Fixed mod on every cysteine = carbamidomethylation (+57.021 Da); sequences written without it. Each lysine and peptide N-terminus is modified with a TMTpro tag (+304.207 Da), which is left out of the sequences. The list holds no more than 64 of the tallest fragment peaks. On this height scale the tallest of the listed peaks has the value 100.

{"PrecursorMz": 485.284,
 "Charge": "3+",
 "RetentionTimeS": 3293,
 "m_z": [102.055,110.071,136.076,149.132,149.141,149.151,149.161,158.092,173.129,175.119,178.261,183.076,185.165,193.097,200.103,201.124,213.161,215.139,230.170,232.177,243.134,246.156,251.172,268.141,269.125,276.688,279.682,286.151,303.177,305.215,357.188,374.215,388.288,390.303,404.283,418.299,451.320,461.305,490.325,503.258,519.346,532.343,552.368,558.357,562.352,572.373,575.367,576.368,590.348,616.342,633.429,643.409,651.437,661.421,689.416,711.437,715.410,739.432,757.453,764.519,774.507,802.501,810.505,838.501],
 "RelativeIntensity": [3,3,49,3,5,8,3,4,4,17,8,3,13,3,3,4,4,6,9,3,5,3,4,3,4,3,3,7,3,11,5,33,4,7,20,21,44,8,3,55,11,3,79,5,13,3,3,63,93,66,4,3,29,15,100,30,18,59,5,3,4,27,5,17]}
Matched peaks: 102.055 [Imm-E]; 136.076 [Imm-Y]; 158.092 [y1-NH3]; 175.119 [y1]; 185.165 [internal VI-CO]; 200.103 [internal AQ]; 213.161 [internal VI]; 215.139 [internal IE-CO]; 243.134 [internal IE]; 286.151 [y2-NH3]; 303.177 [y2]; 305.215 [intact tag]; 357.188 [y3-NH3]; 374.215 [y3]; 390.303 [a1]; 418.299 [b1]; 503.258 [y4]; 519.346 [b2]; 558.357 [b3-H2O]; 576.368 [b3]; 616.342 [y5]; 711.437 [a4]; 715.410 [y6]; 739.432 [b4]; 810.505 [a5]; 838.501 [b5]
Peptide: ITGYVIEAQR
Match confidence: confident
Modified residues: only the fixed ones
Formula: C59[13C]7H109N15[15N]2O19
Monoisotopic mass: 1452.8261 Da
Backbone bonds with an ion: 9 of 9
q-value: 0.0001
Source protein: Titin (Ttn, A2ASS6)
Protein positions: 22785-22794
Observed mass: 1452.830 Da
Stretches of unproven order: none

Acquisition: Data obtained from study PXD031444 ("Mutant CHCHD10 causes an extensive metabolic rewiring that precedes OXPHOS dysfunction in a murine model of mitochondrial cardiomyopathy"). Organism of origin: Mus musculus. Digestion protease: trypsin. Instrument used: Orbitrap Fusion Lumos. Fragmentation used: HCD.